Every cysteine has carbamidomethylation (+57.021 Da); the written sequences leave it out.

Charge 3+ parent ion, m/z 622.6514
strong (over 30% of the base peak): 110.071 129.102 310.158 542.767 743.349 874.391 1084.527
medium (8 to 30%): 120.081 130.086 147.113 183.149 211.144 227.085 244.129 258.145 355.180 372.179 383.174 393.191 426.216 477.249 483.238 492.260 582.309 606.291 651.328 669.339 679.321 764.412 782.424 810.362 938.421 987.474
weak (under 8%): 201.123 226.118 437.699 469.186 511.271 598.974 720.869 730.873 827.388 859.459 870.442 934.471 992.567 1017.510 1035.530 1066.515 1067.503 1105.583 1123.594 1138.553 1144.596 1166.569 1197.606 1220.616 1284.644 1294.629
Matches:
  AK(+226.08)GVSIPLMHEAMQK | 0.25
Annotation: [(147.113, "y1+"), (477.249, "y4+"), (606.291, "y5+"), (743.349, "y6+"), (372.179, "y6++"), (874.391, "y7+"), (437.699, "y7++"), (987.474, "y8+"), (1084.527, "y9+"), (542.767, "y9++"), (1197.606, "y10+"), (1284.644, "y11+"), (720.869, "y13++"), (598.974, "y14+++"), (426.216, "b2+"), (483.238, "b3+"), (582.309, "b4+"), (669.339, "b5+"), (782.424, "b6+"), (992.567, "b8+"), (1123.594, "b9+"), (730.873, "b12++"), (129.102, "y1-H2O+"), (130.086, "y1-NH3+"), (258.145, "y2-NH3+"), (1066.515, "y9-H2O+"), (1067.503, "y9-NH3+"), (651.328, "b5-H2O+"), (764.412, "b6-H2O+"), (1105.583, "b9-H2O+"), (183.149, "internal IP-CO"), (201.123, "internal SI"), (211.144, "internal IP"), (226.118, "internal GVS-H2O"), (244.129, "internal GVS"), (469.186, "internal MHEA"), (511.271, "internal K(+226.08)GV"), (679.321, "internal PLMHEA"), (110.071, "imm H")]

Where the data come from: The specimen is from Homo sapiens. Digestion was done with trypsin. Fragmentation mode: HCD.